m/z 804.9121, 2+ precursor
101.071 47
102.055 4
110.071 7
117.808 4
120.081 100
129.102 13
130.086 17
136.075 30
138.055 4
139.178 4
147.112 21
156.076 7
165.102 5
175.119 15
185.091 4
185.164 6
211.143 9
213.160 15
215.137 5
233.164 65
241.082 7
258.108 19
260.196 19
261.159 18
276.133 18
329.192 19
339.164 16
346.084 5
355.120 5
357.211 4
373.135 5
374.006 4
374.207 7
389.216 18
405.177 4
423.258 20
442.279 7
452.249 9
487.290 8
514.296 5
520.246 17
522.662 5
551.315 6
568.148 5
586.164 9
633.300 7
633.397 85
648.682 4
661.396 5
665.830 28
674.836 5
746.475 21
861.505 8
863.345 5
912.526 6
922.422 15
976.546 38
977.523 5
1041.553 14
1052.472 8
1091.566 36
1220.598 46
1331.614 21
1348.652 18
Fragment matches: y1+ 147.112, y2+ 260.196, y3+ 423.258, y5+ 633.397, y6+ 746.475, y7+ 861.505, y8+ 976.546, y9+ 1091.566, y10+ 1220.598, y11+ 1348.652, y11++ 674.836, b2+ 261.159, b3+ 389.216, b5+ 633.300, b7+ 863.345, y1-H2O+ 129.102, y1-NH3+ 130.086, y11-H2O++ 665.830, b11-H2O+ 1331.614, a2+ 233.164, IP internal 211.143, QE internal 258.108, FQ internal 276.133, DN(deam)D internal 346.084, QED internal 373.135, PLY internal 374.207, FQE internal 405.177, IPLY internal 487.290, immonium Q 101.071, immonium E 102.055, immonium F 120.081, immonium Y 136.075
Candidate: LFQEDN(deam)DIPLYLK, very strong, 99%
Modified residues: deamidation on N6; Chemical formula: C75H113N15O24; Share of listed intensity explained: 76%; Backbone bonds with an ion: 10 of 12; Source protein: Cytochrome c oxidase subunit 7A1, mitochondrial (COX7A1, P24310); Protein positions: 32-44; Stretches of unproven order: L1-F2, P9-L10

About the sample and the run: The sample derives from Homo sapiens. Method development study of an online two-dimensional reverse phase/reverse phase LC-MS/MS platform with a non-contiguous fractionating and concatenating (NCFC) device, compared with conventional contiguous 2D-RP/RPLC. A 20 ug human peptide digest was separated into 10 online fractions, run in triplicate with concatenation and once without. Sample conditions: fraction: 08. Proteolysis was carried out with trypsin. Fragmentation used: HCD.